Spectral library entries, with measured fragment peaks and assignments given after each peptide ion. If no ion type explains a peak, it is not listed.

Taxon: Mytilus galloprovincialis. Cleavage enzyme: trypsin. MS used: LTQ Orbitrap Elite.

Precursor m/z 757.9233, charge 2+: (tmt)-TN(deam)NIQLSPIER
1069.597: 100 [y9]
801.429: 92 [b5]
560.288: 68 [b3]
230.170: 51 [cleaved tag]
175.119: 47 [y1]
1001.550: 34 [b7]
446.245: 32 [b2]
673.373: 31 [b4]
645.379: 30 [a4]
955.554: 27 [y8]
1184.630: 23 [y10]
842.474: 22 [y7]
497.272: 20 [y4-NH3]
983.536: 16 [b7-H2O]
601.332: 15 [y5]
773.433: 15 [a5]
1052.573: 15 [y9-NH3]
914.517: 12 [b6]
Confidence in the match: 99%

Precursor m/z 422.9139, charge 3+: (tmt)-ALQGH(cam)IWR
230.170: 100 [cleaved tag]
474.282: 83 [y3]
301.207: 77 [b1]
414.291: 66 [b2]
361.198: 61 [y2]
599.371: 59 [b4]
175.119: 55 [y1]
542.350: 44 [b3]
725.383: 43 [y5]
344.172: 29 [y2-NH3]
853.442: 28 [y6]
252.109: 26 [internal-GH(cam)]
110.071: 24 [H immonium]
668.362: 23 [y4]
273.212: 20 [a1]
224.114: 19 [internal-GH(cam)-CO]
386.296: 19 [a2]
836.413: 18 [y6-NH3]
101.070: 15 [Q immonium]
514.356: 11 [a3]
571.378: 11 [a4]
966.522: 9 [y7]
Confidence in the match: 90%

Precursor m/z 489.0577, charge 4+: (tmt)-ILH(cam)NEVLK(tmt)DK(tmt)
230.170: 100 [cleaved tag]
456.338: 100 [b2]
343.254: 63 [b1]
376.275: 55 [y1]
315.259: 21 [a1]
110.071: 20 [H immonium]
491.302: 19 [y2]
893.507: 15 [b5]
428.343: 12 [a2]
530.859: 6 [y5++]
652.401: 5 [y7++]
Confidence in the match: 90%

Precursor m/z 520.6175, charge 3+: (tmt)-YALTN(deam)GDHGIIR
464.270: 100 [b2]
110.071: 89 [H immonium]
458.309: 81 [y4]
595.368: 45 [y5]
577.354: 44 [b3]
393.233: 42 [b1]
230.170: 38 [cleaved tag]
965.478: 31 [b7]
882.443: 29 [y8]
175.119: 25 [y1]
136.076: 18 [Y immonium]
436.275: 17 [a2]
767.414: 16 [y7]
271.176: 13 [y2-NH3]
793.430: 10 [b5]
365.239: 10 [a1]
983.489: 10 [y9]
549.356: 8 [a3]
401.286: 7 [y3]
288.202: 7 [y2]
195.087: 6 [internal-HG]
947.461: 5 [b7-H2O]
678.400: 5 [b4]
158.092: 5 [y1-NH3]
710.391: 4 [y6]
308.172: 4 [internal-HGI]
660.392: 4 [b4-H2O]
Confidence in the match: 99%